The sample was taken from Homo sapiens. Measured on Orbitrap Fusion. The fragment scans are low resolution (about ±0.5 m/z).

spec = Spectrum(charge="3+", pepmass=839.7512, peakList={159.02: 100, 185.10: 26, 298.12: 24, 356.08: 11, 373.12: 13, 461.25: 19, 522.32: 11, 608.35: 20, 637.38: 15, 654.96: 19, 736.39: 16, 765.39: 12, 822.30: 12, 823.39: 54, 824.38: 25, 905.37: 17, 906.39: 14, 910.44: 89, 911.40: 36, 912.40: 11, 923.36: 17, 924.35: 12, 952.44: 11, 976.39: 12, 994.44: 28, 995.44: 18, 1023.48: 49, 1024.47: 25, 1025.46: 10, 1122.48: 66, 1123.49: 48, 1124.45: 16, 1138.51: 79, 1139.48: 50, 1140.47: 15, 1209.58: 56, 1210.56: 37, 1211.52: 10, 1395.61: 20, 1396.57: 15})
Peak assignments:
m/z 185.10: y1 +R(+10)
m/z 298.12: y2 +L
m/z 461.25: y3 +Y
m/z 608.35: y4 +F
m/z 736.39: y5 +Q
m/z 823.39: y6 +S
m/z 910.44: y7 +S
m/z 1023.48: y8 +L
m/z 1138.51: y9 +D
m/z 1209.58: y10 +A
m/z 1395.61: y11 +W
m/z 522.32: b5
m/z 637.38: b6 +D
m/z 765.39: b7 +Q
m/z 822.30: b8 +G
m/z 923.36: b9 +T
m/z 994.44: b10 +A
m/z 1122.48: b11 +Q
m/z 654.96: b12 2+ +W
m/z 905.37: b9-H2O
m/z 976.39: b10-H2O
m/z 159.02: immonium W
m/z 824.38: y6 13C
m/z 911.40: y7 13C
m/z 924.35: b9 13C
m/z 995.44: b10 13C
m/z 1024.47: y8 13C
m/z 1139.48: y9 13C
m/z 1210.56: y10 13C
m/z 1396.57: y11 13C
Possible sequences:
#1 AVTLHDQGTAQWADLSSQFYLR(+10), probability 99%
Monoisotopic mass: 2516.2324 Da
Mass error: -0.2 ppm
Bond coverage: 17 of 21
Organism: Homo sapiens
Precursor neutral mass: 2516.232 Da
Order taken from the database: A1-H5